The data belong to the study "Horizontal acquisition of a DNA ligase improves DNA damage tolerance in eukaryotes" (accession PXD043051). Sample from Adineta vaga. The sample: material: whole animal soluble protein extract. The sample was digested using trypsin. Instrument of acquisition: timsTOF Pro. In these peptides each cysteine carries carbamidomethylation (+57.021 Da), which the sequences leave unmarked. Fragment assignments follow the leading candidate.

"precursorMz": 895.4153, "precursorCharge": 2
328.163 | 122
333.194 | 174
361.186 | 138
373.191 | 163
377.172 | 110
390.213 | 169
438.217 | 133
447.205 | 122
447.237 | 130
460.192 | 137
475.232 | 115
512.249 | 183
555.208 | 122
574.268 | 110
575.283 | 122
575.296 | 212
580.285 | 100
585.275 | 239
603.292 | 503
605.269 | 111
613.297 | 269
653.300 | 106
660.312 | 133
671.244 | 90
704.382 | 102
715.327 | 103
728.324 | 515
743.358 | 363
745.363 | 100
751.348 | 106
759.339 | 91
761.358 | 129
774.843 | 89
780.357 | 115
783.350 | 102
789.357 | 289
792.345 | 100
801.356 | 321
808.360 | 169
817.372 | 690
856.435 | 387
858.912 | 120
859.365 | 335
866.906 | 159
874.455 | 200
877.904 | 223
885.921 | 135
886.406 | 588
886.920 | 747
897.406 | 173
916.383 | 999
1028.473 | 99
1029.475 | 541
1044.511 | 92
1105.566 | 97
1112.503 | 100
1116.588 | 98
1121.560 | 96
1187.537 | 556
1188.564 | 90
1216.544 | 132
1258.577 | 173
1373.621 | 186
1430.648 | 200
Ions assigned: y5+ (512.249), y6+ (613.297), y7+ (728.324), y8+ (859.365), y9+ (916.383), y10+ (1029.475), y12+ (1187.537), y13+ (1258.577), y16++ (715.327), y18++ (817.372), y19++ (866.906), b4+ (361.186), b6+ (475.232), b8+ (603.292), b9+ (660.312), b10+ (761.358), b18++ (801.356), y11-H2O+ (1112.503), y18-H2O++ (808.360), b8-H2O+ (585.275), b11-H2O+ (856.435), b18-H2O++ (792.345), a4+ (333.194), a6+ (447.237), a8+ (575.296), prec-H2O++ (886.406)
Ranked matches: {"GVGFGGGAGTLGMDTGEHLG": "99%"}
Elemental formula: C75H116N22O27S; Precursor error: +3.3 ppm; Share of listed intensity explained: 58%; Bonds covered: 14 of 19; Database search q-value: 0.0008; Cleavage: one end was not made by the enzyme